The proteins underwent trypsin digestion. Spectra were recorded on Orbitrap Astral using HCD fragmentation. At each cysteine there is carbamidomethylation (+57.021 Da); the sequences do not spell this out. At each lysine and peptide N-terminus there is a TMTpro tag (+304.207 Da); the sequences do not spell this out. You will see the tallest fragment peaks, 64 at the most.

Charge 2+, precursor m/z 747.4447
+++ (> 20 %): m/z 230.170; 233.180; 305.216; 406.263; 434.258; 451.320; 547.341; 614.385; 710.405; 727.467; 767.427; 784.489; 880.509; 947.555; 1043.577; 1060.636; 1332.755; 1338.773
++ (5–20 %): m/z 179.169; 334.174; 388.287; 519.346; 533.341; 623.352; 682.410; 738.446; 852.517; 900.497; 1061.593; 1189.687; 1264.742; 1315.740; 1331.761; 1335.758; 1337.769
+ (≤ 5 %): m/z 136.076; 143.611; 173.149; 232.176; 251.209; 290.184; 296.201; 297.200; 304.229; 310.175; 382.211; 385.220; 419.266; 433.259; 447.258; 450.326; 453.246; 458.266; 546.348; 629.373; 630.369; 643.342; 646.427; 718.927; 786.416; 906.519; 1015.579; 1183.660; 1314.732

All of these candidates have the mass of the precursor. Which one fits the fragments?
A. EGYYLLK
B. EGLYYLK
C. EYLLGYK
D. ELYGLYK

Answer: D, ELYGLYK.

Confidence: 99%
Matched peaks: 434.258 is b1, 767.427 is b4, 451.320 is y1, 547.341 is b2, 880.509 is b5, 710.405 is b3, 784.489 is y4, 614.385 is y2, 406.263 is a1, 305.216 is cleaved tag, 947.555 is y5, 1060.636 is y6, 1043.577 is b6, 727.467 is y3, 852.517 is a5, 682.410 is a3, 519.346 is a2, 334.174 is int(LYG), 738.446 is precursor-H2O²⁺, 1015.579 is a6, 136.076 is imm(Y), 447.258 is int(LYGL)